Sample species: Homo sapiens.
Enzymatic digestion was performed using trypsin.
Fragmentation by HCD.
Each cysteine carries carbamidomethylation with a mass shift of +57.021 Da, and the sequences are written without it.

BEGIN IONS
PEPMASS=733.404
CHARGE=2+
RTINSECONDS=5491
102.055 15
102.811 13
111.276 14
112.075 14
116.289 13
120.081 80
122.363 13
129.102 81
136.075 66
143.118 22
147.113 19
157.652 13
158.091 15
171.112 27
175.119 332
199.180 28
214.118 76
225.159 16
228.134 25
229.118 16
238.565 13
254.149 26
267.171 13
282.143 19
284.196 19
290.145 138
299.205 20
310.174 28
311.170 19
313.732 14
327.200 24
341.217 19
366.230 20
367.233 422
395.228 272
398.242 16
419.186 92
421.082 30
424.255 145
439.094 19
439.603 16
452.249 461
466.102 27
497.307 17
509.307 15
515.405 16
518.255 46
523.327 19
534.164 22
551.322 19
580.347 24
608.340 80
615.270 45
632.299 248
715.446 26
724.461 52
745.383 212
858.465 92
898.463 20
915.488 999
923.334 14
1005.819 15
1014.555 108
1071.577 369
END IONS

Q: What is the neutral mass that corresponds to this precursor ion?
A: 1464.793 Da. Working: subtract the proton mass 1.00728 from the m/z, then multiply by 2.

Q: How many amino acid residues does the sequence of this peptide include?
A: It has 14 residues.

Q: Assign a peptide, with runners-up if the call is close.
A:
  [-17.0265]-QGLIGVGLINVEDR, 0.99

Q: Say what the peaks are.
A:
102.055 → immonium E
143.118 → GL-CO internal
158.091 → y1-NH3
171.112 → GL internal
175.119 → y1
214.118 → NV internal
228.134 → IN internal
229.118 → VE internal
254.149 → a3
282.143 → b3
284.196 → GLI internal
290.145 → y2
327.200 → INV internal
341.217 → LIN internal
367.233 → a4
395.228 → b4
398.242 → GLIN internal
419.186 → y3
424.255 → a5
452.249 → b5
518.255 → y4
551.322 → b6
580.347 → a7
608.340 → b7
615.270 → y5-NH3
632.299 → y5
745.383 → y6
858.465 → y7
898.463 → y8-NH3
915.488 → y8
1014.555 → y9
1071.577 → y10

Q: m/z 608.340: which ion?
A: The ion observed at m/z 608.340 is b7. It represents the first 7 residues (QGLIGVG), charge 1+.

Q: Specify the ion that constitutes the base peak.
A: That peak, m/z 915.488, is y8: the last 8 residues (GLINVEDR), charge 1+.